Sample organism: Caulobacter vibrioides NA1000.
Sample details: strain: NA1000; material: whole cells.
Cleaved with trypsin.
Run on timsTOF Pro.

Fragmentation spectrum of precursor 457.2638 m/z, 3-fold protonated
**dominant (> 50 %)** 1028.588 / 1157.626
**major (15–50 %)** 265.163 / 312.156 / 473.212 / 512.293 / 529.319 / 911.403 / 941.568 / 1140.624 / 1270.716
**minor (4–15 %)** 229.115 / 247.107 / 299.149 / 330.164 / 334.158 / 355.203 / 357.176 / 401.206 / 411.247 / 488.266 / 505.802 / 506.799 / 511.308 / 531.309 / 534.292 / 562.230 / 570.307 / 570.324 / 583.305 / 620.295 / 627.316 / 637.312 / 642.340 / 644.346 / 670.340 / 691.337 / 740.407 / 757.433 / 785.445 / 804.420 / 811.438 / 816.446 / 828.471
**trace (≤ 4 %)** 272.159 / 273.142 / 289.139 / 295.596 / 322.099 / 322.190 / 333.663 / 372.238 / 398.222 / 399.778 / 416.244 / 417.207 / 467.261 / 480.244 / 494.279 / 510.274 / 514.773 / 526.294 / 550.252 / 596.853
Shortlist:
1. VIESLALDPTRR - 99%
Modifications: none; Calculated mass: 1368.7725 Da; Error: -2.1 ppm; Matched intensity: 59%; Protein match: Uncharacterized protein CC_0952 (CC_0952, Q45979); Species: Caulobacter vibrioides
Peak assignments:
ion	m/z
y4(2+)	265.163
internal SLA	272.159
internal IES-H2O	312.156
internal IES	330.164
internal ESLA	401.206
y4-H2O	511.308
y4-NH3	512.293
y4	529.319
y10-H2O(2+)	570.307
y5-NH3	627.316
y5	644.346
y6-NH3	740.407
y6	757.433
y7-NH3	811.438
y7	828.471
y8	941.568
y9	1028.588
y10	1157.626
y11	1270.716